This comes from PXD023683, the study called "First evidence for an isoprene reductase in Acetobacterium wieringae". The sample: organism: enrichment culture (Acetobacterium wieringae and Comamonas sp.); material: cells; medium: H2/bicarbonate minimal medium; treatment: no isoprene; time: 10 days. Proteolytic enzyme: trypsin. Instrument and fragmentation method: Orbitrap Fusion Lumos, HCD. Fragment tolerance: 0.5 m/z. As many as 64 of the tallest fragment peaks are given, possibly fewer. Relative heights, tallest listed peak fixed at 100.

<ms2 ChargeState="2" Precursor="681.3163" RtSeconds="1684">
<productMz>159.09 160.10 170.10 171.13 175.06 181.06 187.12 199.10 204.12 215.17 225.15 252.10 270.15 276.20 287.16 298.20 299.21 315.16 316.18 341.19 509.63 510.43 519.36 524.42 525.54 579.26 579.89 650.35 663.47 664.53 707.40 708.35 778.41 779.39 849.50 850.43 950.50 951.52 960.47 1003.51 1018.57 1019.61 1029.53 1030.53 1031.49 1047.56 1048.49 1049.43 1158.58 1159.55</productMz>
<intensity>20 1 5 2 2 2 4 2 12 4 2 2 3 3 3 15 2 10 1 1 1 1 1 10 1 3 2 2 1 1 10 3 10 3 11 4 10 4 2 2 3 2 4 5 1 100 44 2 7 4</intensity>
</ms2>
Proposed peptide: WQPTAAGMNETR
ID confidence: 0.99
Chemical formula: C57H88N18O19S; Error: -1.0 ppm; Intensity explained: 74%
Ions assigned:
| m/z | ion |
|---|---|
| 1047.56 | y(10)+ |
| 1048.49 | y(10)+ M+1 |
| 298.20 | b(2)-NH3+ |
| 849.50 | y(8)+ |
| 315.16 | b(2)+ |
| 707.40 | y(6)+ |
| 524.42 | y(10)++ |
| 950.50 | y(9)+ |
| 778.41 | y(7)+ |
| 1158.58 | y(11)-NH3+ |
| 1030.53 | y(10)-NH3+ |
| 850.43 | y(8)+ M+1 |
| 951.52 | y(9)+ M+1 |
| 1029.53 | y(10)-H2O+ |
| 276.20 | y(2)+ |
| 779.39 | y(7)+ M+1 |
| 708.35 | y(6)+ M+1 |
| 287.16 | a(2)+ |
| 650.35 | y(5)+ |
| 1031.49 | y(10)-NH3+ M+1 |
| 519.36 | y(4)+ |